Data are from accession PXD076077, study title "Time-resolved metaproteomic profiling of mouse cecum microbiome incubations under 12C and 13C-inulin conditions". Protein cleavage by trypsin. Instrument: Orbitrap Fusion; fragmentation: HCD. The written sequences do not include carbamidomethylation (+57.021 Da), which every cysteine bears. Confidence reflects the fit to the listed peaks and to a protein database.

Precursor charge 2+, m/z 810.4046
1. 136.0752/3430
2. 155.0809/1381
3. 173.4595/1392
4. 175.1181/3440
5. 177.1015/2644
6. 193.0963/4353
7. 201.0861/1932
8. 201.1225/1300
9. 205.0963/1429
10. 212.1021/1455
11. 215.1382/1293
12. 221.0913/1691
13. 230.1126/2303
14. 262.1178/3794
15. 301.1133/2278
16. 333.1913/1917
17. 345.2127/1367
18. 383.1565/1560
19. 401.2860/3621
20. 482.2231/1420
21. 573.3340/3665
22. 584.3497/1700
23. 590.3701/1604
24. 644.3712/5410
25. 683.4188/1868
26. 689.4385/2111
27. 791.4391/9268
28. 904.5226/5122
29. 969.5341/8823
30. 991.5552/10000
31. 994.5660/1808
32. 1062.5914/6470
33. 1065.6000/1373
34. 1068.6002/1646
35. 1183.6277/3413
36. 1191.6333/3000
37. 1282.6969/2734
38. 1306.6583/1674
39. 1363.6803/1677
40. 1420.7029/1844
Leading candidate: GAAGGDEASLFAGDLLR
Chance of being right: 0.98
Not ruled out: n/a
Chemical formula: C69H110N20O25; Backbone bonds with an ion: 12 of 16; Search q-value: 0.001; Measured neutral mass: 1618.795 Da
What each peak is: 175.12 is y1; 201.09 is internal EA; 201.12 is internal SL; 301.11 is internal AGGD; 401.29 is y3; 573.33 is y5; 644.37 is y6; 791.44 is y7; 904.52 is y8; 991.56 is y9; 1062.59 is y10; 1191.63 is y11; 1306.66 is y12; 1363.68 is y13; 1420.70 is y14